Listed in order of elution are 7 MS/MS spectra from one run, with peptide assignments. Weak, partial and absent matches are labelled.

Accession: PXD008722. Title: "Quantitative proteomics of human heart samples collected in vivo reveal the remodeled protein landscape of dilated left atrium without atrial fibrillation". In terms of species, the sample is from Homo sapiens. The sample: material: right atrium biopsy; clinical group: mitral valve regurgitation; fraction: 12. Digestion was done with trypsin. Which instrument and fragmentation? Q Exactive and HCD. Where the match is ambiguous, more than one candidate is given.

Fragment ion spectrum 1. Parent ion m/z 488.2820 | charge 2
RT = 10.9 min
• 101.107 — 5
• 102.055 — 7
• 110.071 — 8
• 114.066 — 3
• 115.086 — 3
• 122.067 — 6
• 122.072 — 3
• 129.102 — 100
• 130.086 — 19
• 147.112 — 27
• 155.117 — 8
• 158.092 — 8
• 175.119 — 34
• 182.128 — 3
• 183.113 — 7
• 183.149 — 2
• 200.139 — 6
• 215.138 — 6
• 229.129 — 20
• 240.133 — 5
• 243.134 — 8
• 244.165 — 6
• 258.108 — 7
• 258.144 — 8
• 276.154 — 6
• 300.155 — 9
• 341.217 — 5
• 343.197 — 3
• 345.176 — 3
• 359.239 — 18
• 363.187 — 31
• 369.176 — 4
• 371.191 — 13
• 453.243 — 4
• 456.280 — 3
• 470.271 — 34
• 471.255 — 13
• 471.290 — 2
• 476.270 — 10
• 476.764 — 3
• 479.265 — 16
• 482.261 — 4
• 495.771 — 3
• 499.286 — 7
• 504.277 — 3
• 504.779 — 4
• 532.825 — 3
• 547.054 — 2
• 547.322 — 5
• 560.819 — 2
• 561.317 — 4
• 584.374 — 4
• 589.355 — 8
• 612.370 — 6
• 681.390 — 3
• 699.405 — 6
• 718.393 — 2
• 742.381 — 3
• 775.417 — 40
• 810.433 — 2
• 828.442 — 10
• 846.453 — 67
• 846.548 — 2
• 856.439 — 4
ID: KAGELISEK picked at isotope +1 [very strong]
Fragment annotation: 101.107 is a1, 102.055 is imm(E), 129.102 is y1-18, 130.086 is y1-17, 147.112 is y1, 182.128 is b2-18, 183.113 is b2-17, 200.139 is b2, 215.138 is internal-EL-28, 240.133 is b3-17, 243.134 is internal-EL, 258.108 is internal-AGE, 258.144 is y2-18, 276.154 is y2, 300.155 is internal-GEL, 345.176 is y3-18, 363.187 is y3, 369.176 is b4-17, 371.191 is internal-AGEL, 471.290 is a5, 476.270 is y4, 479.265 is precursor-17^2+, 482.261 is b5-17, 499.286 is b5, 584.374 is a6, 589.355 is y5, 612.370 is b6, 681.390 is b7-18, 699.405 is b7, 718.393 is y6, 775.417 is y7, 810.433 is b8-18, 828.442 is b8, 846.453 is y8

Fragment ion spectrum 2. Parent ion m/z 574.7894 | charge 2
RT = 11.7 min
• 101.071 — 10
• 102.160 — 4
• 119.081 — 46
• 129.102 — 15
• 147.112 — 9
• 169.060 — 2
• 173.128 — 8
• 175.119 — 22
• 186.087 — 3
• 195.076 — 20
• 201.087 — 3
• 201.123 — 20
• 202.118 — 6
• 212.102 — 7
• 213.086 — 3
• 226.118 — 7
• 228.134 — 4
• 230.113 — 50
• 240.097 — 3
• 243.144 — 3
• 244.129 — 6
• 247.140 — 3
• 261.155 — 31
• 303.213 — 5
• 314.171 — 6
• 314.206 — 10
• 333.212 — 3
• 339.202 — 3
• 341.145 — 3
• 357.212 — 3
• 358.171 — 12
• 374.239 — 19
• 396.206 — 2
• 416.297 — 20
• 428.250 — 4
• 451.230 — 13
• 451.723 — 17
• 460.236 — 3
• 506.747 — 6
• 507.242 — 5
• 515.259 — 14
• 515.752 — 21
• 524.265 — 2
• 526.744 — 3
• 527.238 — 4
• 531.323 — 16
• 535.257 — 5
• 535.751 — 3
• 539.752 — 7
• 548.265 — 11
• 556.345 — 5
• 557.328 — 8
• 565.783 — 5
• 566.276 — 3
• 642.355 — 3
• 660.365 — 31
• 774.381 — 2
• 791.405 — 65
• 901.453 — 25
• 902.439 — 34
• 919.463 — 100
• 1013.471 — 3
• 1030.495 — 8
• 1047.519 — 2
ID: TQQMEDLKR [very strong]
Fragment annotation: 101.071 is imm(Q), 175.119 is y1, 202.118 is a2, 212.102 is b2-18, 213.086 is b2-17, 230.113 is b2, 303.213 is y2, 341.145 is b3-17, 357.212 is internal-DLK, 358.171 is b3, 396.206 is y6^2+, 416.297 is y3, 451.230 is y7-18^2+, 451.723 is y7-17^2+, 460.236 is y7^2+, 515.259 is y8-18^2+, 515.752 is y8-17^2+, 524.265 is y8^2+, 531.323 is y4, 565.783 is precursor-18^2+, 566.276 is precursor-17^2+, 642.355 is y5-18, 660.365 is y5, 774.381 is y6-17, 791.405 is y6, 901.453 is y7-18, 902.439 is y7-17, 919.463 is y7, 1030.495 is y8-17, 1047.519 is y8

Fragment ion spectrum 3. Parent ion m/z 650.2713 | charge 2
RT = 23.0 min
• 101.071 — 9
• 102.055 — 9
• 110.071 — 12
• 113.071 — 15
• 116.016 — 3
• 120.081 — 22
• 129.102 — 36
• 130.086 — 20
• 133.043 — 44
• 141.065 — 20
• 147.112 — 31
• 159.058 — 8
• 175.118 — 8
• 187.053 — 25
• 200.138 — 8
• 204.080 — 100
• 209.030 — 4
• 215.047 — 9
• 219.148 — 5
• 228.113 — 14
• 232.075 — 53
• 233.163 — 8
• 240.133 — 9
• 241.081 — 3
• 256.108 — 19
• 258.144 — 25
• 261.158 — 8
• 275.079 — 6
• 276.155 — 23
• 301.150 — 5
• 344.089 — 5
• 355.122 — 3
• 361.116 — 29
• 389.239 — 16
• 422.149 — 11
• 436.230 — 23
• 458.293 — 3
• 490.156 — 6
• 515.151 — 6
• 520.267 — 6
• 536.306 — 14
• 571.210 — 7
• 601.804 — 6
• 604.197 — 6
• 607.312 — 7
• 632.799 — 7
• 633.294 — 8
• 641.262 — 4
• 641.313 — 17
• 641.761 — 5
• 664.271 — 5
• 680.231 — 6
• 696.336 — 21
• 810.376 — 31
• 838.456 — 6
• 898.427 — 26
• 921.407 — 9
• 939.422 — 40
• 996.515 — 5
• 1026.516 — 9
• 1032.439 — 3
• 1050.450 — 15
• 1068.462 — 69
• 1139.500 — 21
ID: C[Carbamidomethyl]AEENC[Carbamidomethyl]FIQ[Deamidated]K [very strong]
Fragment annotation: 102.055 is imm(E), 120.081 is imm(F), 129.102 is y1-18, 130.086 is y1-17, 133.043 is a1, 147.112 is y1, 204.080 is a2, 232.075 is b2, 233.163 is internal-FI-28, 258.144 is y2-18, 261.158 is internal-FI, 275.079 is internal-NC[Carbamidomethyl], 276.155 is y2, 361.116 is b3, 389.239 is y3, 422.149 is internal-NC[Carbamidomethyl]F, 490.156 is b4, 536.306 is y4, 604.197 is b5, 641.262 is precursor-18^2+, 641.761 is precursor-17^2+, 696.336 is y5, 810.376 is y6, 921.407 is y7-18, 939.422 is y7, 1050.450 is y8-18, 1068.462 is y8, 1139.500 is y9

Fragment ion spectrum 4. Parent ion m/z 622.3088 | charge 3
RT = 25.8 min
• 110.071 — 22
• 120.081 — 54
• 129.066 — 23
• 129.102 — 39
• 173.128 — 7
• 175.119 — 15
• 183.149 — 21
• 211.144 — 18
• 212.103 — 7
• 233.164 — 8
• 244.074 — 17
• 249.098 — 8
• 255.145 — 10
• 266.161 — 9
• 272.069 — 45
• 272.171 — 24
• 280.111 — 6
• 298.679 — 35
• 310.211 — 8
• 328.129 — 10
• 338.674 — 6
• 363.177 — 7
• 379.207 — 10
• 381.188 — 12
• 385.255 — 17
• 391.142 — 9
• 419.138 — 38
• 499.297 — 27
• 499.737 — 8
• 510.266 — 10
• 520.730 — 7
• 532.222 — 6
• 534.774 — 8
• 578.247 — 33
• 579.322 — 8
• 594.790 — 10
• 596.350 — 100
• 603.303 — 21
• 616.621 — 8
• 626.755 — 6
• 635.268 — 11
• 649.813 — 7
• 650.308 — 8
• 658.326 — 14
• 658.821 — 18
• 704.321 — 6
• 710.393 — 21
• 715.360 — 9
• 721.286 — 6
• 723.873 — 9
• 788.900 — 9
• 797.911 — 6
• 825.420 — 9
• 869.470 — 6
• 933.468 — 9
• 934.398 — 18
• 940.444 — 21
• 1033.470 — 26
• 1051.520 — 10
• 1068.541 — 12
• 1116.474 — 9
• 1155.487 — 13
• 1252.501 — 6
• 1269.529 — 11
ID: VKGDMDVSVPKVEGEM[Oxidation]K picked at isotope +1 [very weak]
Fragment annotation: 129.102 is y1-18, 211.144 is b2-17, 212.103 is y3^2+, 658.326 is y12-18^2+, 658.821 is y12-17^2+, 869.470 is y8-64, 933.468 is y8

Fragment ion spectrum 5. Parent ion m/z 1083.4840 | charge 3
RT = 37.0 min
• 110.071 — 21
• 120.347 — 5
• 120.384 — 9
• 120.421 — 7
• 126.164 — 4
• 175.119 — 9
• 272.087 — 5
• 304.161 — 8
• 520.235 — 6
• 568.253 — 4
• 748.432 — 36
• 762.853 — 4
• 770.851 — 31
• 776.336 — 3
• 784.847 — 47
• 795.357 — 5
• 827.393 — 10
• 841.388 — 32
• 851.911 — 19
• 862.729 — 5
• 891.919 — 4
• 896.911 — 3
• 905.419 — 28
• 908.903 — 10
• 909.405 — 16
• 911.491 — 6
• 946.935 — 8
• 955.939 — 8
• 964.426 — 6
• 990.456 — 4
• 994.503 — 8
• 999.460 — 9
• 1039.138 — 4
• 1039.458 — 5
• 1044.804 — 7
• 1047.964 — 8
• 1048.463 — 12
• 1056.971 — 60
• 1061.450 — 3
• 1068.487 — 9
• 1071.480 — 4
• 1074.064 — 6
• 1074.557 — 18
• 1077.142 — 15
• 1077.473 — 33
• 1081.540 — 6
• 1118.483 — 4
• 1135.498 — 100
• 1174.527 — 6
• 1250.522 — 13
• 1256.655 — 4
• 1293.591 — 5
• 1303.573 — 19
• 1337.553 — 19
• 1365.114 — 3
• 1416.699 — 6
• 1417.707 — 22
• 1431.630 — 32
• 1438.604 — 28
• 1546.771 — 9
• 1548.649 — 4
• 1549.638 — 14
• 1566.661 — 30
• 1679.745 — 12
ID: DSSASVDNRELEQHIQTSDPENFQSEER picked at isotope +1 [very strong]
Fragment annotation: 110.071 is imm(H), 175.119 is y1, 272.087 is b3-18, 304.161 is y2, 520.235 is y4, 568.253 is y9^2+, 776.336 is b14-17^2+, 784.847 is b14^2+, 795.357 is y6, 841.388 is b15^2+, 896.911 is b16-17^2+, 905.419 is b16^2+, 908.903 is y15^2+, 909.405 is y7, 946.935 is b17-18^2+, 955.939 is b17^2+, 964.426 is y16-17^2+, 990.456 is b18-18^2+, 999.460 is b18^2+, 1044.804 is y27^3+, 1047.964 is b19-18^2+, 1048.463 is b19-17^2+, 1056.971 is b19^2+, 1061.450 is b10, 1077.142 is precursor-18^3+, 1077.473 is precursor-17^3+, 1135.498 is y9, 1174.527 is b11, 1250.522 is y10, 1293.591 is y21^2+, 1303.573 is b12, 1337.553 is y11, 1431.630 is b13, 1438.604 is y12, 1548.649 is y13-18, 1549.638 is y13-17, 1566.661 is y13, 1679.745 is y14

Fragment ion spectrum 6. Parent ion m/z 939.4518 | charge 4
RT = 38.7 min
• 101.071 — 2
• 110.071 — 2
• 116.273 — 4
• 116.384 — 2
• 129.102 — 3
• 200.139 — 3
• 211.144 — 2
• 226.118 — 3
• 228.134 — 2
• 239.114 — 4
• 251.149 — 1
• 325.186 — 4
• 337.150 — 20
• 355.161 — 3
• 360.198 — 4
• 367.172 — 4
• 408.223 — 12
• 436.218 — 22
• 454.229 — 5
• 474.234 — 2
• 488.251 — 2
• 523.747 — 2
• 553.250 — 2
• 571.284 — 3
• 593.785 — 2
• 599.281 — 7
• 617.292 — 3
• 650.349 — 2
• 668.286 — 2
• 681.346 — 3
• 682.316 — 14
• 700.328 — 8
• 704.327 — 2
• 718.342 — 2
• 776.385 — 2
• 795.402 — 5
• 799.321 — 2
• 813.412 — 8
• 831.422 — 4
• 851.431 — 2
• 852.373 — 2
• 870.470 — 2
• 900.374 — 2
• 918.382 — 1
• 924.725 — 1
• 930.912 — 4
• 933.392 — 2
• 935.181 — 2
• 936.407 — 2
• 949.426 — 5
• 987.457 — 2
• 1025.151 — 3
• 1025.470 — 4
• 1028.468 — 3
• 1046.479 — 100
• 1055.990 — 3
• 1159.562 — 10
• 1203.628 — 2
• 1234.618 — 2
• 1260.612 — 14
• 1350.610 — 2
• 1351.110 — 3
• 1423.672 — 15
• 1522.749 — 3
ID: THQWKPLYPDDYVHISSKPC[Carbamidomethyl]DLHC[Carbamidomethyl]TTVDGQR picked at isotope +1 [strong]
Fragment annotation: 101.071 is imm(Q), 110.071 is imm(H), 239.114 is b2, 360.198 is y3, 367.172 is b3, 553.250 is b4, 593.785 is y10^2+, 681.346 is b5, 682.316 is b11-18^2+, 704.327 is y18^3+, 776.385 is y7, 930.912 is y16^2+, 936.407 is y8, 987.457 is y17^2+, 1025.151 is y26^3+, 1055.990 is y18^2+, 1350.610 is y23^2+, 1351.110 is y23^2+ M+1

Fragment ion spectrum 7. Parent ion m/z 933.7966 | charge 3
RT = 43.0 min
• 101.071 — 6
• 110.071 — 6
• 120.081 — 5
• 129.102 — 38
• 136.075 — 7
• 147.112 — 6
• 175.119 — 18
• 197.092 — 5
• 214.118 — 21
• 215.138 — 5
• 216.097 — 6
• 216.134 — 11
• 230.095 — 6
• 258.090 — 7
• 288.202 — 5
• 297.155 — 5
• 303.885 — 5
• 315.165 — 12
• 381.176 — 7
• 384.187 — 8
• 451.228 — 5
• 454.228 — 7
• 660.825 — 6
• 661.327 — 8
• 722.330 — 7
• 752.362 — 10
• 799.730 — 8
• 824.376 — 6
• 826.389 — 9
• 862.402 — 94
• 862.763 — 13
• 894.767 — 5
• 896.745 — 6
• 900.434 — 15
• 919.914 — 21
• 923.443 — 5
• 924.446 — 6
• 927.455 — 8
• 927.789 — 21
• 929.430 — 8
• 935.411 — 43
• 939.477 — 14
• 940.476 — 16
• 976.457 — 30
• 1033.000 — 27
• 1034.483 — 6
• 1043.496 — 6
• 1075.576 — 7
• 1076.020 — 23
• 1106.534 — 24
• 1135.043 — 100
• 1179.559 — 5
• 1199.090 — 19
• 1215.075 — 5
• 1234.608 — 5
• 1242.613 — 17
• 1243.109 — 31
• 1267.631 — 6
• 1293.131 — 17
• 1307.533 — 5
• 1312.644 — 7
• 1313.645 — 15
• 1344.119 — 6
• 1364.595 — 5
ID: VNTSKGFLIDGYPREVQQGEEFER picked at isotope +1 [very strong]
Fragment annotation: 101.071 is imm(Q), 120.081 is imm(F), 136.075 is imm(Y), 175.119 is y1, 197.092 is b2-17, 214.118 is b2, 216.097 is internal-NT, 216.134 is internal-SK, 297.155 is b3-18, 315.165 is b3, 384.187 is b4-18, 451.228 is y3, 752.362 is y12^2+, 862.402 is y14^2+, 900.434 is y23^3+, 919.914 is y15^2+, 927.455 is precursor-18^3+, 927.789 is precursor-17^3+, 976.457 is y16^2+, 1033.000 is y17^2+, 1075.576 is b10, 1106.534 is y18^2+, 1135.043 is y19^2+, 1199.090 is y20^2+, 1242.613 is y21^2+, 1243.109 is y21^2+ M+1, 1293.131 is y22^2+